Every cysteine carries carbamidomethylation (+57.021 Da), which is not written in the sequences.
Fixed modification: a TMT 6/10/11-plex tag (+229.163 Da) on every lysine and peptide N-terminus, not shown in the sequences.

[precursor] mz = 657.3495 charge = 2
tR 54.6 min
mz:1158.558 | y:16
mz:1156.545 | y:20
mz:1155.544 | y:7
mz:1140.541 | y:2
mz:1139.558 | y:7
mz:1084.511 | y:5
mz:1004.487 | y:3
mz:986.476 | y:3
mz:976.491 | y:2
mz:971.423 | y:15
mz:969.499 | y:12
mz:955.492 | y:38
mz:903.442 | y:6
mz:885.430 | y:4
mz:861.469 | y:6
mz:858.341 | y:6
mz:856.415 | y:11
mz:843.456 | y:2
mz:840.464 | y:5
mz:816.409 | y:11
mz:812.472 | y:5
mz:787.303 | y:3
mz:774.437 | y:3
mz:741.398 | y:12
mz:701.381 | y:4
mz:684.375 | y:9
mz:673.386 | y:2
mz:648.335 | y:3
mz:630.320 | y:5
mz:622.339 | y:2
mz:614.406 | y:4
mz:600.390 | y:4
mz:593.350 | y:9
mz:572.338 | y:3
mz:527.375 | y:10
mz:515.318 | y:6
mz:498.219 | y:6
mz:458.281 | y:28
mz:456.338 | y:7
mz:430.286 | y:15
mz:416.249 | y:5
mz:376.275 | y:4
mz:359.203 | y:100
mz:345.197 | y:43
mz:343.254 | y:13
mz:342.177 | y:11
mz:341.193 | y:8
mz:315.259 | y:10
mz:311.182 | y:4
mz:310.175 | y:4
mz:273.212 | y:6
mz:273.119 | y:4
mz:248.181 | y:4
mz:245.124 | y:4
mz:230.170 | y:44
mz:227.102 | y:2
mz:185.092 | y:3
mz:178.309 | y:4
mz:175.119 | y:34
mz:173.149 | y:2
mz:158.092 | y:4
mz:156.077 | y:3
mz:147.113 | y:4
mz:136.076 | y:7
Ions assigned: 158.09 y(1)-NH3, 175.12 y(1), 185.09 int(PS), 227.10 int(PE), 230.17 cleaved tag, 245.12 y(2)-NH3, 341.19 y(3)-H2O, 342.18 y(3)-NH3, 345.20 b(1), 359.20 y(3), 430.29 a(2), 458.28 b(2), 498.22 int(PEGVD), 630.32 y(6), 684.38 b(4), 741.40 b(5), 812.47 a(6), 840.46 b(6), 856.42 y(8), 955.49 b(7), 969.50 y(9)
Sequences that fit:
  DLPEGVDPSR (confidence 99%)
Elemental formula: C53[13C]4H93N14[15N]O20
Theoretical neutral mass: 1312.6826 Da
Precursor mass error: +1.4 ppm
Intensity explained: 62%
Bonds covered: 7 of 9
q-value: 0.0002
Protein: Villin-1 (Vil1, Q62468)
Organism: Mus musculus
Measured neutral mass: 1312.684 Da
Order taken from the database: P3-E4, P8-S9

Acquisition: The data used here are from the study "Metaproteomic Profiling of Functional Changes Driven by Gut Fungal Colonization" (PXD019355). Source species: Mus musculus. Gnotobiotic mice were colonized with a bacterial consortium, a fungal consortium, both, or kept germ-free to study how gut fungi change the host proteome. Jejunal tissue was analysed with TMT 6-plex labelling, with several samples mixed in each run. Recorded for this sample: material: jejunal tissue. Proteolytic enzyme: trypsin. Recorded with HCD fragmentation (instrument: Orbitrap Fusion Lumos).